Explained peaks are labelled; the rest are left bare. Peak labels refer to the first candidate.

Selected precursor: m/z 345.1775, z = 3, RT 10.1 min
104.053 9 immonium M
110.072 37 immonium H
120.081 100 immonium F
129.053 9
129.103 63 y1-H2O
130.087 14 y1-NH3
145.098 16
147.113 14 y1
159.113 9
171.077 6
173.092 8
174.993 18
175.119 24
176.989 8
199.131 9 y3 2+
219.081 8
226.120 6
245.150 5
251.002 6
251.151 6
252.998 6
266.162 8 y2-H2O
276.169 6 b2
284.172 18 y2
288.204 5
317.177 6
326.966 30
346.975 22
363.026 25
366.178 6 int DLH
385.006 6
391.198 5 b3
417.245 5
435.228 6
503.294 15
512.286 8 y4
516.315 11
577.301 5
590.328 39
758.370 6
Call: FKDMDLHK [0.99]
Modified residues: none
Formula: C46H72N12O13S
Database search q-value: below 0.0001
Source protein: Mitochondrial translation optimization protein 1 (MTO1, P53070)
Position in protein: 554-561
Species: Saccharomyces cerevisiae
Measured neutral mass: 1032.511 Da
Order not fixed by the main ion series: F1-K2

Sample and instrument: In terms of species, the sample is from Saccharomyces cerevisiae. Sample details: material: mitochondria; genotype: wild type; method: Orbitrap Exploris 480, DDA positive mode. Proteolysis was carried out with trypsin. The spectra were recorded with HCD fragmentation.